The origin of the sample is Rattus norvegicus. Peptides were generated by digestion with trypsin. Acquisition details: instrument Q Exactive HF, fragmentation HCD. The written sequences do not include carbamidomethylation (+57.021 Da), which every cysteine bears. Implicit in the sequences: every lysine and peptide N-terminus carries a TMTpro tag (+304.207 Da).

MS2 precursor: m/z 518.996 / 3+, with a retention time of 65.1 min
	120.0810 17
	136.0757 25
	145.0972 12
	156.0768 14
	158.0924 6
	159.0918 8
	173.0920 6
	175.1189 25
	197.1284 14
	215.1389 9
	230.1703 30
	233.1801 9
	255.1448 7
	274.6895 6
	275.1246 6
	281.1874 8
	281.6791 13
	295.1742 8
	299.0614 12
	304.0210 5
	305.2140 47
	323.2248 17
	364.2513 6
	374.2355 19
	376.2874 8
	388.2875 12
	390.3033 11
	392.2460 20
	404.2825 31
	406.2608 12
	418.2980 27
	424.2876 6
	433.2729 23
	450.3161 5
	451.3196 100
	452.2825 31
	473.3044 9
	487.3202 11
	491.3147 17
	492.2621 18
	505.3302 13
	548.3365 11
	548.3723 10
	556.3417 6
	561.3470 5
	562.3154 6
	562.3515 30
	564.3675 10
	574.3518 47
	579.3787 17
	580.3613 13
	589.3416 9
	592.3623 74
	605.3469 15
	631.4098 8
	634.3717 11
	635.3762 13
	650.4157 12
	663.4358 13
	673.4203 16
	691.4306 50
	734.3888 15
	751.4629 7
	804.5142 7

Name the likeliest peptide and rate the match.
VSTVLTAQK
Est. probability: 99%

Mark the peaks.
451.32 y1, 592.36 b3, 691.43 b4, 305.21 cleaved tag, 574.35 b3-H2O, 404.28 b1, 562.35 y2-NH3, 491.31 b2, 579.38 y2, 673.42 b4-H2O, 197.13 internal LT-H2O, 281.68 y2-NH3²⁺, 663.44 a4, 650.42 y3, 145.10 internal TA-CO, 564.37 a3, 215.14 internal LT, 473.30 b2-H2O, 376.29 a1, 804.51 b5, 751.46 y4, 173.09 internal TA

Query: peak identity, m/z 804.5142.
Ion: b5. m/z: 804.5142. Corresponds to the first 5 residues (VSTVL), charge 1+.

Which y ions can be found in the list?
y1, y2, y3 and y4.